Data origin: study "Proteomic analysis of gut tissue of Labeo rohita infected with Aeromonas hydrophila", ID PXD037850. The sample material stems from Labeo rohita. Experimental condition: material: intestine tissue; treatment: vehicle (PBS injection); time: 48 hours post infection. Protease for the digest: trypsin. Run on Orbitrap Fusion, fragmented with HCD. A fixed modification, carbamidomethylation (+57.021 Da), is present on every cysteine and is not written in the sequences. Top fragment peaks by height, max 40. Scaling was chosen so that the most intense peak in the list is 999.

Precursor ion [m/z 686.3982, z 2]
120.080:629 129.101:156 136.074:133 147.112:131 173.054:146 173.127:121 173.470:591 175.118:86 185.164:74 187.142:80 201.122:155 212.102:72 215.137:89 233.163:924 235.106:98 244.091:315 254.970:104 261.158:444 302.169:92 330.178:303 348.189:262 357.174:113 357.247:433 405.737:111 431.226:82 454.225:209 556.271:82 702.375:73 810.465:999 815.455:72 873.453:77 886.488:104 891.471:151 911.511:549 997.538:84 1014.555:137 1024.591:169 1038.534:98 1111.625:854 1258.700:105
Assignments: 147.112 (y1 +K), 357.247 (y3 +PL), 810.465 (y7), 405.737 (y7²⁺), 911.511 (y8 +T), 1024.591 (y9 +L), 1111.625 (y10 +S), 1258.700 (y11 +F), 261.158 (b2 +IF), 348.189 (b3 +S), 886.488 (b8), 129.101 (y1-H2O), 330.178 (b3-H2O), 997.538 (b9-H2O), 233.163 (a2), 173.127 (int SL-CO), 187.142 (int LT-CO), 201.122 (int SL), 212.102 (int PN), 215.137 (int LT), 235.106 (int FS), 302.169 (int SLT), 357.174 (int NLE), 454.225 (int PNLE), 120.080 (immonium F)
Best hit: IFSLTPNLEPLK
Confidence: 99%
Mods: none
Molecular formula: C65H106N14O18
Calculated mass: 1370.7810 Da
Explained intensity: 77%
Bonds covered: 8 of 11
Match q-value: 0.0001
Observed mass: 1370.782 Da